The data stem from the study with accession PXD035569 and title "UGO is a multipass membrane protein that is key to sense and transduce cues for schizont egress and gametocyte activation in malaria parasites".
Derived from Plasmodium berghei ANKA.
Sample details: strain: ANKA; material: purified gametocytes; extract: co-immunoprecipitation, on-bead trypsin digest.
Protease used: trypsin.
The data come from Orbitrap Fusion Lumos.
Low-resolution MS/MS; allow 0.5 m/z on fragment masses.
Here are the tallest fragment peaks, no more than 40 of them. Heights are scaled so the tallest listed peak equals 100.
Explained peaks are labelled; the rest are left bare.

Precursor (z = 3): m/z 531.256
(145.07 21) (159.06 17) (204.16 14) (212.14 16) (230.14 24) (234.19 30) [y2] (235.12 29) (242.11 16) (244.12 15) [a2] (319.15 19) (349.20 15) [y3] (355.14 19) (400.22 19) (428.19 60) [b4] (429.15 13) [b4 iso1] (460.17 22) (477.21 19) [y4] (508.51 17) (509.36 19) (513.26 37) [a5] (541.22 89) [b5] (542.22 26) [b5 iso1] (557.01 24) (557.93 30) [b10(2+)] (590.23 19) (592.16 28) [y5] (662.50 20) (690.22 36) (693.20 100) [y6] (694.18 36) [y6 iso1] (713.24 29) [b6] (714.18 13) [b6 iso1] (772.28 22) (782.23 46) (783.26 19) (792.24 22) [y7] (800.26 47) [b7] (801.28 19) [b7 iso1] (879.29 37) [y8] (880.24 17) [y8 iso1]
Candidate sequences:
1. RDGVLD(+57.02)SVTDQDSK, probability 85%
2. anything else, probability 15%
Formula: C63H106N20O28; Backbone bonds with an ion: 9 of 13; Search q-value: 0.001